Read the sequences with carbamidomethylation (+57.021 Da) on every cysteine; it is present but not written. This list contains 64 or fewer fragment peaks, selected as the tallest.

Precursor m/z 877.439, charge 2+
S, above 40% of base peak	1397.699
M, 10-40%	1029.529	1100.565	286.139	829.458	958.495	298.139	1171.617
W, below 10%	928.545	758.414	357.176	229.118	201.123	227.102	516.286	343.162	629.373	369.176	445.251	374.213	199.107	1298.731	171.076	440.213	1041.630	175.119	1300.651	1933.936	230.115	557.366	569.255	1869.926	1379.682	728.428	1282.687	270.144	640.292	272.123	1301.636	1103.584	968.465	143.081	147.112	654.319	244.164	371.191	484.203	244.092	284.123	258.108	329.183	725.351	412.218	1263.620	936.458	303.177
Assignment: DLGAPQ[Deamidated]AAAEAELAAAQR
Confidence: firm
Mods: deamidation on Q6; Elemental formula: C73H120N22O28; Bonds covered: 15 of 17; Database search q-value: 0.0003; From protein: Laminin subunit alpha-5 (LAMA5, O15230); Protein positions: 2330-2347; Observed mass: 1752.863 Da; Residues whose order the peaks leave open: D1-L2, Q6-A7
Labelled peaks:
1397.70: y14
1029.53: y10
1100.57: y11
286.14: b3
829.46: y8
958.50: y9
298.14: int. APQ[Deamidated]
758.41: y7
357.18: b4
229.12: b2
201.12: a2
227.10: int. PQ[Deamidated]
516.29: y5
343.16: int. Q[Deamidated]AAA
629.37: y6
369.18: int. APQ[Deamidated]A
445.25: y4
374.21: y3
199.11: int. PQ[Deamidated]-28
440.21: int. PQ[Deamidated]AAA
175.12: y1
1300.65: y13
569.26: int. PQ[Deamidated]AAAE
1379.68: y14-18
272.12: int. Q[Deamidated]AA
143.08: int. AA
329.18: a4
725.35: b8
303.18: y2

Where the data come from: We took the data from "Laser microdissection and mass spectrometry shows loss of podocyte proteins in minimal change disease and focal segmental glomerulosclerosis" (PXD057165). The sample analysed here came from Homo sapiens. Experimental condition: material: kidney glomeruli (laser-microdissected, FFPE biopsy); clinical group: membranous nephropathy. Protease used: trypsin. The spectra were recorded on Q Exactive.